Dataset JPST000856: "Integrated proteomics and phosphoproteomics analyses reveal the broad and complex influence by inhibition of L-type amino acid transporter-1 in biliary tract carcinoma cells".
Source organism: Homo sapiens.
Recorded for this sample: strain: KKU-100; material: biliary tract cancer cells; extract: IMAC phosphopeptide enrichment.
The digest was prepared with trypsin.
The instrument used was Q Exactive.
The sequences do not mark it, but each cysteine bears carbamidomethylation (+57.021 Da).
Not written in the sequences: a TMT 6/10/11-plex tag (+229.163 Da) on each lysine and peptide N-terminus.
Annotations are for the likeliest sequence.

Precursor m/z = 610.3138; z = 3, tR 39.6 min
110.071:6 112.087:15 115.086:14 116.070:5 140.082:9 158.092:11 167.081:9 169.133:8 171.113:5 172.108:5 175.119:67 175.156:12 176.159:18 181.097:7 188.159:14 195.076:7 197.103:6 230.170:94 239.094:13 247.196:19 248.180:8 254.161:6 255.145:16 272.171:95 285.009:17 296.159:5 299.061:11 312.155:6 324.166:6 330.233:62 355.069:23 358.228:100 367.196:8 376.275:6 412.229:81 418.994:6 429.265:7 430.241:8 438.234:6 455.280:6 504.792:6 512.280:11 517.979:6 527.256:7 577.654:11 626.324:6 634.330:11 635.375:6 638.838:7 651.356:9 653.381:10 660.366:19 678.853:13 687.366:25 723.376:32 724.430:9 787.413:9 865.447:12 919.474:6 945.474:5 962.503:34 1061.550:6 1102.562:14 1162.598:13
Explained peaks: 175.119 (y1 +R); 272.171 (y2 +P); 358.228 (b1 +Q); 455.280 (b2 +P); 653.381 (b4 +PT); 504.792 (b8++); 660.366 (b11++ +PVD); 158.092 (y1-NH3); 254.161 (y2-H2O); 255.145 (y2-NH3); 412.229 (y4-H3PO4); 527.256 (y5-H3PO4); 626.324 (y6-H3PO4); 723.376 (y7-H3PO4); 638.838 (y13-H3PO4++); 635.375 (b4-H2O); 651.356 (b11-H2O++); 687.366 (b12-NH3++); 330.233 (a1); 577.654 (prec-H3PO4+++); 296.159 (internal PPT); 312.155 (internal PVD); 367.196 (internal PPTA); 438.234 (internal PPTAA); 112.087 (imm R-NH3); 230.170 (cleaved tag)
Peptide call: QPPTAAGRPVDAS(+79.97)PR
Conf.: high, 99%
Monoisotopic mass: 1827.9196 Da | Mass error: +0.0 ppm | Matched intensity: 64% | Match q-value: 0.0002 | Taxon: Homo sapiens